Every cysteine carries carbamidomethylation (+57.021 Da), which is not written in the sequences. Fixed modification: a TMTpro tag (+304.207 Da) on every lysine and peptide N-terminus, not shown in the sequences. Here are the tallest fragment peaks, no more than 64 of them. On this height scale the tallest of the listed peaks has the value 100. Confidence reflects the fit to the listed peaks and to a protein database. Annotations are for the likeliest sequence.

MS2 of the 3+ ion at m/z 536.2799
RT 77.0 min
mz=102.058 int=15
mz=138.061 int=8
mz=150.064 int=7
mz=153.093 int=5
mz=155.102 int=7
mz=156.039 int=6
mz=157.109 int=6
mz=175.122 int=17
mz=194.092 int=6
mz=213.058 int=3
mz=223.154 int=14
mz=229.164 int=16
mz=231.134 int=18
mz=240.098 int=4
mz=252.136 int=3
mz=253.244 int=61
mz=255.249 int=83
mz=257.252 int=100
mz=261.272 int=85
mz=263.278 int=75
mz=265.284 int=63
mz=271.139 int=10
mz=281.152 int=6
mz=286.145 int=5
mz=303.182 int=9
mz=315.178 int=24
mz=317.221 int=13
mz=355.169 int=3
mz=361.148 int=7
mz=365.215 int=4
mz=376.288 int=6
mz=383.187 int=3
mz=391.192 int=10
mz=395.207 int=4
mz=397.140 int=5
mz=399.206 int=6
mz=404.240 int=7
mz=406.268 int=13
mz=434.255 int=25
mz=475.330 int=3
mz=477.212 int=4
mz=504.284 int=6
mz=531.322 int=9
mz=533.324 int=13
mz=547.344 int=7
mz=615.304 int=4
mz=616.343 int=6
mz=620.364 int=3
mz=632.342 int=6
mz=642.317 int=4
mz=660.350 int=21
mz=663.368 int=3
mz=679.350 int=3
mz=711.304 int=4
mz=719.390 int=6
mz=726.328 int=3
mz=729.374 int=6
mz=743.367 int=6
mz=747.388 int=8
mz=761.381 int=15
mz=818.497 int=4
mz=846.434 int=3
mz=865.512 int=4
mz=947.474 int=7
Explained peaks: 175.122: y1 +R | 391.192: y3 +ES | 504.284: y4 +L | 632.342: y5 +Q | 761.381: y6 +E | 947.474: y8 +SV | 434.255: b1 +E | 660.350: b3 +PE | 747.388: b4 +S | 157.109: y1-18 | 615.304: y5-17 | 743.367: y6-18 | 729.374: b4-18 | 406.268: a1 | 719.390: a4
Top candidate: EPESVEQLESR (prob. 99%)
Modified residues: only the fixed ones
Formula: C61[13C]7H112N16[15N]2O26
Calculated mass: 1605.8171 Da
Cleavages seen: 8 of 10
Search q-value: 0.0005
Neutral mass: 1605.818 Da
Stretches of unproven order: P2-E3, E9-S10

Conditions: Source species: Cricetulus griseus. The sample: run type: fraction series; strain: CHO-K1 GS; material: cells; extract: tryptic peptides, high pH reversed-phase fraction; fraction: fraction 1. Digestion protease: trypsin. MS/MS acquired on timsTOF Pro.